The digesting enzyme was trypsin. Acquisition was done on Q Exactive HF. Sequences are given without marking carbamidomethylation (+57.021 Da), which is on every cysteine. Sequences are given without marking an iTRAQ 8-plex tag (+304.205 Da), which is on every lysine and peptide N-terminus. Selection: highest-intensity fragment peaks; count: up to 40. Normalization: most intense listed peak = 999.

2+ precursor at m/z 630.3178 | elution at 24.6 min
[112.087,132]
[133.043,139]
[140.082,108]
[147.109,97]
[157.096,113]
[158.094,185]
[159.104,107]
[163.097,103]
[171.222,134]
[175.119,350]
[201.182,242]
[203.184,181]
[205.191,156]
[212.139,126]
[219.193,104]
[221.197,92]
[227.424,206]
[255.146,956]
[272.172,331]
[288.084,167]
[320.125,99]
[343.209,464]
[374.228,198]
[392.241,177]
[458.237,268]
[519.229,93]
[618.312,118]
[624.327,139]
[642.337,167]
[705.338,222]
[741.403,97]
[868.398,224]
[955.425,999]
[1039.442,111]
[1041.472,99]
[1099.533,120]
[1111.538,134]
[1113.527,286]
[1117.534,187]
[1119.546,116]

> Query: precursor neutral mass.
1258.621 Da, found by subtracting 1.00728 from the m/z and multiplying the difference by 2.

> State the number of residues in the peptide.
Peptide length = 8 residues.

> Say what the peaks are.
y2-NH3: 255.146
y1: 175.119
y2: 272.172
y7: 868.398
y6: 705.338
y1-NH3: 158.094
b1: 392.241
b3: 642.337
imm(C(cam)): 133.043
b3-H2O: 624.327
imm(R-NH3): 112.087
y5: 618.312
b4: 741.403
y4: 519.229

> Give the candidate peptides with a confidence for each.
{"SYSVCSPR": "99%"}